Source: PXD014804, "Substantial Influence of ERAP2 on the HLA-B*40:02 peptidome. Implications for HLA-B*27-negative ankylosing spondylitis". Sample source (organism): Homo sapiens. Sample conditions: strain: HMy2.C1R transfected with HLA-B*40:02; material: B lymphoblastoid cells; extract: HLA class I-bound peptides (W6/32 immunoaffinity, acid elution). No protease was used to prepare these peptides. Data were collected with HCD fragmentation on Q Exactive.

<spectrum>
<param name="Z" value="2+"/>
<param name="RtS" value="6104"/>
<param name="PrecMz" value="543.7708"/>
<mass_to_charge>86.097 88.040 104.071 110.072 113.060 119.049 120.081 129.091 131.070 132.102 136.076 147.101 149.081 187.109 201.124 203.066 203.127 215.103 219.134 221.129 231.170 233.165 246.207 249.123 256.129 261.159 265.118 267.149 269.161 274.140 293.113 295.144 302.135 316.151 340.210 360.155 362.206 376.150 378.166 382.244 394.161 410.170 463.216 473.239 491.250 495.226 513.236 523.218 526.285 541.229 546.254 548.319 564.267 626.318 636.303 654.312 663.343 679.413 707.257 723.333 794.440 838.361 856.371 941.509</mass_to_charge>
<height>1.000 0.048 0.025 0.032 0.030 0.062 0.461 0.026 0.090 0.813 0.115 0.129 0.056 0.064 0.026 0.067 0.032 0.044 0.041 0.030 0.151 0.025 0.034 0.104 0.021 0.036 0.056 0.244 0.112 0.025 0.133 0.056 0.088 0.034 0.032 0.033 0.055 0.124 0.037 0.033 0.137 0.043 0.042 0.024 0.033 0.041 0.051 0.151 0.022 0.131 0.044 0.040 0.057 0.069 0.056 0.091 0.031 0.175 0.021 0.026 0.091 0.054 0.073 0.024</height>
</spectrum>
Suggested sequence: YETFISDVL [99%]
Mods: none | Formula: C51H75N9O17 | Intensity explained: 73% | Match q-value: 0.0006 | Protein: Protein UXT (UXT, Q9UBK9) | Position in protein: 20-28 | Species: Homo sapiens | Observed mass: 1085.527 Da | Stretches of unproven order: Y1-E2, S6-D7
Annotation: 86.097 Imm-L/I, 88.040 Imm-D, 120.081 Imm-F, 132.102 y1, 136.076 Imm-Y, 187.109 DV-CO internal, 201.124 IS internal, 203.066 SD internal, 215.103 DV internal, 221.129 TF-CO internal, 231.170 y2, 233.165 FI-CO internal, 249.123 TF internal, 261.159 FI internal, 265.118 a2, 293.113 b2, 302.135 SDV internal, 316.151 ISD internal, 360.155 ETF-H2O internal, 362.206 TFI internal, 376.150 b3-H2O, 378.166 ETF internal, 394.161 b3, 463.216 FISD internal, 491.250 ETFI internal, 513.236 a4, 523.218 b4-H2O, 541.229 b4, 626.318 a5, 636.303 b5-H2O, 654.312 b5, 723.333 b6-H2O, 838.361 b7-H2O, 856.371 b7